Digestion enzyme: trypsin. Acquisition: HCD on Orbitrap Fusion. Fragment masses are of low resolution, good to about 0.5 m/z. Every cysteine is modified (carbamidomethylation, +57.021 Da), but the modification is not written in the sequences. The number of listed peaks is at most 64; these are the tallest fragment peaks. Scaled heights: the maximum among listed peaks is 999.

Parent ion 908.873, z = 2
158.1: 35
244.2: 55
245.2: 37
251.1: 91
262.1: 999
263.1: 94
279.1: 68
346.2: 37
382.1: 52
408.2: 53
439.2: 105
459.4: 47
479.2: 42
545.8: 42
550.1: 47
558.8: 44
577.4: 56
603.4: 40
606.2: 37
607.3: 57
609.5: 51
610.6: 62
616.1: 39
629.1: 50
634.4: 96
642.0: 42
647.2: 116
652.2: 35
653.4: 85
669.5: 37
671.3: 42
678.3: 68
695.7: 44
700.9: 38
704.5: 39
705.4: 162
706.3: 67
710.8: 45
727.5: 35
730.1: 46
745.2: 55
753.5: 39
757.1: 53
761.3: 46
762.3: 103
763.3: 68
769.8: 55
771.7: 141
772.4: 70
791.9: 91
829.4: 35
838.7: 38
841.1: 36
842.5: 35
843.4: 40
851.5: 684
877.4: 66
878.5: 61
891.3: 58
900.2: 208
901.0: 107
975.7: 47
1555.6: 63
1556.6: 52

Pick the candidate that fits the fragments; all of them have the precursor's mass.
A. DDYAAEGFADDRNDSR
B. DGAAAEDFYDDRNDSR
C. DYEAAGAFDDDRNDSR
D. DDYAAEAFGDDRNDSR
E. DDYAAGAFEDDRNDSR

C - DYEAAGAFDDDRNDSR.

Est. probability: 0.99
Ion assignments:
mz,ion
158.1,y1-NH3
244.2,y2-H2O
251.1,a2
262.1,y2
279.1,b2
408.2,b3
479.2,b4
550.1,b5
607.3,b6
634.4,y11^2
647.2,y5
678.3,b7
705.4,y13^2
745.2,y6-NH3
762.3,y6
851.5,y15^2
877.4,y7
900.2,parent-H2O^2
1555.6,b14
1556.6,b14 13C